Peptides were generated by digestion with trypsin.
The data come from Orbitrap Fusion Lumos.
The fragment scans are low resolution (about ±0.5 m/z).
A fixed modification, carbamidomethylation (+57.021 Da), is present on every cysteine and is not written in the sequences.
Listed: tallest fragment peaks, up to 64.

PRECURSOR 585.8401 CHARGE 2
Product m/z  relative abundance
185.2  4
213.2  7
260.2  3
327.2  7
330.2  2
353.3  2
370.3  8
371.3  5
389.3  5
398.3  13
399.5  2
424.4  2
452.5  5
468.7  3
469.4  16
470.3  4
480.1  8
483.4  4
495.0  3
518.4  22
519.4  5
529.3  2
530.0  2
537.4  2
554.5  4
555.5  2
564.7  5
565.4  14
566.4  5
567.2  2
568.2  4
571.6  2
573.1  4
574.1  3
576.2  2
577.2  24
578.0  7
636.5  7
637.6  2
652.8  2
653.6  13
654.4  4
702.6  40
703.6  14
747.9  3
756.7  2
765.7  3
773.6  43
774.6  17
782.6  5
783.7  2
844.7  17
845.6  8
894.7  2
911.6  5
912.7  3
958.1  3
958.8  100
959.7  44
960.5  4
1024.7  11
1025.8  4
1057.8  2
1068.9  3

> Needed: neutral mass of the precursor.
The neutral mass is 1169.666 Da, from (m/z − 1.00728) × 2.

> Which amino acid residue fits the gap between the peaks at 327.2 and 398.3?
gap=71.1; residue=alanine (A); residue mass=71.0

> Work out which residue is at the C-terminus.
Lysine, symbol K.

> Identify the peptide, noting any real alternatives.
LVNAALAEELK (secure)

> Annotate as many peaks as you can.
y2+ (260.2), y3+ (389.3), y4+ (518.4), y6+ (702.6), y7+ (773.6), y8+ (844.7), y9+ (958.8), y9++ (480.1), y10+ (1057.8), b2+ (213.2), b3+ (327.2), b4+ (398.3), b5+ (469.4), b7+ (653.6), b8+ (782.6), b9+ (911.6), b10+ (1024.7), b5-NH3+ (452.5), b6-NH3+ (565.4), b7-NH3+ (636.5), a6+ (554.5), p-H2O++ (577.2), b4+ M+1 (399.5), b5+ M+1 (470.3), y4+ M+1 (519.4), b6-NH3+ M+1 (566.4), b7-NH3+ M+1 (637.6), b7+ M+1 (654.4), y6+ M+1 (703.6), y7+ M+1 (774.6), b8+ M+1 (783.7), y8+ M+1 (845.6), b9+ M+1 (912.7), y9+ M+1 (959.7), b10+ M+1 (1025.8)